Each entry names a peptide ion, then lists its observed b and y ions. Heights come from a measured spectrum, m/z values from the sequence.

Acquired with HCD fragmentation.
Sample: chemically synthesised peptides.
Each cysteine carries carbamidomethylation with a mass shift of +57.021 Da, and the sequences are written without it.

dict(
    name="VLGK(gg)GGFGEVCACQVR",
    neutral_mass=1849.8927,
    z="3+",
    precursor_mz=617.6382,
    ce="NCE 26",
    peakList=[(175.119,80,"y1"),(213.160,240,"b2"),(270.181,30,"b3"),(274.187,60,"y2"),(281.642,20,"y4(2+)"),(317.160,30,"y5(2+)"),(397.176,280,"y6(2+)"),(402.246,60,"y3"),(446.710,140,"y7(2+)"),(480.251,100,"b9(2+)"),(512.319,40,"b4"),(529.785,40,"b10(2+)"),(539.742,20,"y9(2+)"),(562.277,350,"y4"),(633.314,549,"y5"),(670.298,30,"y12(2+)"),(773.430,80,"b7"),(791.367,60,"y13(2+)"),(793.344,999,"y6"),(819.877,869,"y14(2+)"),(830.452,60,"b8"),(876.419,240,"y15(2+)"),(892.413,260,"y7"),(959.495,420,"b9"),(1021.455,30,"y8"),(1058.563,150,"b10"),(1078.477,100,"y9"),(1225.545,30,"y10"),(1282.567,30,"y11"),(1339.588,90,"y12")]
)

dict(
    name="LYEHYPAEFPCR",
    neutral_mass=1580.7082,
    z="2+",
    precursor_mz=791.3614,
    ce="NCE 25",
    peakList=[(175.119,30,"y1"),(277.155,20,"b2"),(432.202,60,"y3"),(520.237,30,"y8(2+)"),(543.256,180,"b4"),(579.271,90,"y4"),(588.766,200,"y9(2+)"),(653.288,160,"y10(2+)"),(706.320,420,"b5"),(708.313,10,"y5"),(734.819,70,"y11(2+)"),(779.350,30,"y6"),(876.403,999,"y7"),(1003.452,30,"b8"),(1039.467,260,"y8"),(1150.520,40,"b9"),(1176.526,60,"y9"),(1305.568,40,"y10"),(1407.604,10,"b11")]
)

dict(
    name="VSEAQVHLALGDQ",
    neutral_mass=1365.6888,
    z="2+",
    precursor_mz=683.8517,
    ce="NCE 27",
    peakList=[(147.076,999,"y1"),(187.108,90,"b2"),(262.103,130,"y2"),(319.125,190,"y3"),(387.187,40,"b4"),(432.209,130,"y4"),(515.246,50,"b5"),(610.817,130,"b12(2+)"),(616.330,40,"y6"),(634.318,60,"y12(2+)"),(751.373,60,"b7"),(753.389,100,"y7"),(852.457,80,"y8"),(864.457,90,"b8"),(935.495,220,"b9"),(980.516,70,"y9"),(1048.579,200,"b10"),(1051.553,80,"y10"),(1105.600,80,"b11"),(1180.596,60,"y11"),(1220.627,340,"b12"),(1267.628,40,"y12")]
)

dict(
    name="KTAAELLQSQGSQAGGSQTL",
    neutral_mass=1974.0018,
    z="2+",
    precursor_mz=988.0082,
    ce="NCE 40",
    peakList=[(132.102,513,"y1"),(230.150,175,"b2"),(233.150,540,"y2"),(301.187,243,"b3"),(361.208,95,"y3"),(372.224,270,"b4"),(501.267,675,"b5"),(564.306,95,"b11(2+)"),(614.351,999,"b6"),(633.320,40,"y7"),(707.370,67,"b14(2+)"),(727.435,716,"b7"),(855.493,378,"b8"),(942.525,149,"b9"),(1070.584,67,"b10"),(1127.605,81,"b11"),(1214.638,54,"b12")]
)

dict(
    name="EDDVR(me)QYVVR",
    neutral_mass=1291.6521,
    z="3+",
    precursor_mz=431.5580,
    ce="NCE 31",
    peakList=[(175.119,470,"y1"),(274.187,460,"y2"),(373.256,599,"y3"),(417.751,859,"y6(2+)"),(467.285,999,"y7(2+)"),(524.799,629,"y8(2+)"),(536.319,330,"y4"),(582.312,260,"y9(2+)"),(664.378,240,"y5")]
)

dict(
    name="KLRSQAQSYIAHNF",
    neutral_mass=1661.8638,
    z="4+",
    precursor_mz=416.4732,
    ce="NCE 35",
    peakList=[(166.086,260,"y1"),(242.186,10,"b2"),(243.163,20,"b4(2+)"),(280.129,200,"y2"),(300.507,20,"b8(3+)"),(301.158,80,"y5(2+)"),(307.193,100,"b5(2+)"),(342.711,509,"b6(2+)"),(398.287,30,"b3"),(406.741,769,"b7(2+)"),(417.188,789,"y3"),(450.257,859,"b8(2+)"),(485.319,20,"b4"),(488.225,999,"y4"),(490.235,50,"y8(2+)"),(531.788,120,"b9(2+)"),(588.330,20,"b10(2+)"),(601.309,500,"y5"),(613.378,100,"b5"),(684.415,200,"b6"),(812.474,70,"b7"),(899.506,70,"b8")]
)

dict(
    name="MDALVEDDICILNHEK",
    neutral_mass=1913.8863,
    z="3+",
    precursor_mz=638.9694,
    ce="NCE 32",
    peakList=[(147.113,80,"y1"),(247.075,999,"b2"),(276.155,90,"y2"),(318.112,919,"b3"),(377.216,10,"y6(2+)"),(413.214,220,"y3"),(431.196,120,"b4"),(457.232,90,"y7(2+)"),(513.774,80,"y8(2+)"),(527.257,370,"y4"),(530.264,50,"b5"),(571.287,70,"y9(2+)"),(628.801,140,"y10(2+)"),(640.341,430,"y5"),(693.322,280,"y11(2+)"),(742.856,410,"y12(2+)"),(753.425,280,"y6"),(799.398,90,"y13(2+)"),(834.917,100,"y14(2+)"),(889.361,40,"b8"),(892.430,70,"y15(2+)"),(913.456,639,"y7"),(1026.540,150,"y8"),(1141.567,120,"y9"),(1256.594,240,"y10"),(1385.637,250,"y11"),(1484.705,80,"y12")]
)

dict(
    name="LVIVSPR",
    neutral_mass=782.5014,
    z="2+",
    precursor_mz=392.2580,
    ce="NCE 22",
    peakList=[(213.160,400,"b2"),(272.172,10,"y2"),(286.182,120,"y5(2+)"),(326.244,50,"b3"),(335.716,10,"y6(2+)"),(359.204,160,"y3"),(458.272,300,"y4"),(571.356,999,"y5"),(670.425,70,"y6")]
)